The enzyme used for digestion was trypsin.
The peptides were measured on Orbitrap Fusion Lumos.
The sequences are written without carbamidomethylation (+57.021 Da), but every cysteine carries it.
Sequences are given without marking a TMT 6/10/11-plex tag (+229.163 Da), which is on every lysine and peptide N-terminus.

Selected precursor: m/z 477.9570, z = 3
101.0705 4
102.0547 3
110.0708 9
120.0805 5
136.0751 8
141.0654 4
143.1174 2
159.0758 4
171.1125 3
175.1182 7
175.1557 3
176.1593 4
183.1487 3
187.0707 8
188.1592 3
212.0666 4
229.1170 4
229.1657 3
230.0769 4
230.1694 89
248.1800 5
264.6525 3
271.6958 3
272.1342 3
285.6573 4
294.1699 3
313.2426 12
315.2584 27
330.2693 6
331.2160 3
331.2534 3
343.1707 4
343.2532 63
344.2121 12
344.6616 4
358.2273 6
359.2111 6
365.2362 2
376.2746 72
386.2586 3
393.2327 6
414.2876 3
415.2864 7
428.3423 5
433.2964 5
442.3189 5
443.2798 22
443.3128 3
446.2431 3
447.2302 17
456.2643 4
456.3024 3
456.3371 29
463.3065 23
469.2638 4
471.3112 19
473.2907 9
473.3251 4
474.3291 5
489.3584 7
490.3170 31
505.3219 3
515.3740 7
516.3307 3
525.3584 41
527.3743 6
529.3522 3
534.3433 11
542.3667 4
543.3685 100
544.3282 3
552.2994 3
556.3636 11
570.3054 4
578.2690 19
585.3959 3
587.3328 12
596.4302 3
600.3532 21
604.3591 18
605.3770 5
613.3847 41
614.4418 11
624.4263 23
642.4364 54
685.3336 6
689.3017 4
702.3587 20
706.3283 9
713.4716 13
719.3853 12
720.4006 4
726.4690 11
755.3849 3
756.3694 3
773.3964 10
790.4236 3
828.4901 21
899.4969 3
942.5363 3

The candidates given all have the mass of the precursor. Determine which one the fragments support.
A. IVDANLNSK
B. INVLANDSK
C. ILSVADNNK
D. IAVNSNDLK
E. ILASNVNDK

Pick C, ILSVADNNK. Ion types: b and y; matched: 4 for A, 4 for B, 11 for C, 5 for D and 4 for E.

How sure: 99%
Fragment annotation:
| m/z | ion |
|---|---|
| 143.1174 | internal VA-CO |
| 159.0758 | internal AD-CO |
| 171.1125 | internal VA |
| 187.0707 | internal AD |
| 230.0769 | internal DN |
| 230.1694 | intact tag |
| 294.1699 | y3-NH3 2+ |
| 315.2584 | a1 |
| 343.2532 | b1 |
| 376.2746 | y1 |
| 428.3423 | a2 |
| 456.3371 | b2 |
| 473.2907 | y2-NH3 |
| 490.3170 | y2 |
| 515.3740 | a3 |
| 525.3584 | b3-H2O |
| 543.3685 | b3 |
| 587.3328 | y3-NH3 |
| 604.3591 | y3 |
| 614.4418 | a4 |
| 624.4263 | b4-H2O |
| 642.4364 | b4 |
| 702.3587 | y4-NH3 |
| 713.4716 | b5 |
| 719.3853 | y4 |
| 773.3964 | y5-NH3 |
| 790.4236 | y5 |
| 942.5363 | b7 |
Likely also present: NVIGLQMGTNR (3+), giving y1 175.1182, b2 443.2798, y4 447.2302, b3 556.3636, y5 578.2690, b4 613.3847, y6 706.3283, b5 726.4690